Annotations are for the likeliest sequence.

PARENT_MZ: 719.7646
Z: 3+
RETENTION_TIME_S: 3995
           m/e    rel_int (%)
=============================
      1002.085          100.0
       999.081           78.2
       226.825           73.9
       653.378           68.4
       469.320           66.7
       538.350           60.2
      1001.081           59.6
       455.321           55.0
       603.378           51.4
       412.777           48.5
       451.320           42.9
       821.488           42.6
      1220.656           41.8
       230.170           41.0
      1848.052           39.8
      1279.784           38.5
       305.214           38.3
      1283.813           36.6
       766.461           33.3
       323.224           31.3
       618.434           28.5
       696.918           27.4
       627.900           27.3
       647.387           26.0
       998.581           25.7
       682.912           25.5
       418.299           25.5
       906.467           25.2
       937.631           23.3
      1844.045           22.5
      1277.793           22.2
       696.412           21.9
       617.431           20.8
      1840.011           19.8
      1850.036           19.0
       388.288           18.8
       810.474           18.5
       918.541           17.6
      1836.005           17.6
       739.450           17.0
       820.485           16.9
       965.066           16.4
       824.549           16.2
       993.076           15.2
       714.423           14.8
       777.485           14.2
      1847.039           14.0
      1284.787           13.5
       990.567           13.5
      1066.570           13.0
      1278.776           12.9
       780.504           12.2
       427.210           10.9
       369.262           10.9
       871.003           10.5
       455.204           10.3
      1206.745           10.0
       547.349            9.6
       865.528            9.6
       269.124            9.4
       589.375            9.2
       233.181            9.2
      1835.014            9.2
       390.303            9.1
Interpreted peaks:
* 451.320 = y1
* 538.350 = y2
* 653.378 = y3
* 766.461 = y4
* 1220.656 = y8
* 369.262 = b1^2
* 824.549 = b2
* 412.777 = b2^2
* 937.631 = b3
* 469.320 = b3^2
* 603.378 = b6^2
* 696.412 = b7^2
* 810.474 = b9^2
* 269.124 = int(PGN)
* 455.204 = int(PGNW)
* 305.214 = whole tag
* 696.918 = b7^2 13C
Proposed peptide: [+304.2071]-K[+304.2071]SIPGNWIDSK[+304.2071] - secure, 99%
Mods: a TMTpro tag on the N-terminus, a TMTpro tag on K1 and a TMTpro tag on K11 | Molecular formula: C80[13C]21H164N18[15N]6O26 | Calculated monoisotopic mass: 2156.2775 Da | Cleavages seen: 8 of 10 | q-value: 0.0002 | Source protein: S-adenosylmethionine synthase (metK, Q6MPK2) | Protein positions: 210-220 | Order taken from the database: P4-N6

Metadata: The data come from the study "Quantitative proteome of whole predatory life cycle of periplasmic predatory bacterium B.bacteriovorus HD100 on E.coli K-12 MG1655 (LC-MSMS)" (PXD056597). This one is from Bdellovibrio bacteriovorus HD100. Sample details: strain: HD100 and K-12 MG1655; material: cell pellet; genotype: wild type; medium: Ca/HEPES buffer. Digestion enzyme: trypsin. Tandem mass spectra were obtained on Orbitrap Fusion Lumos.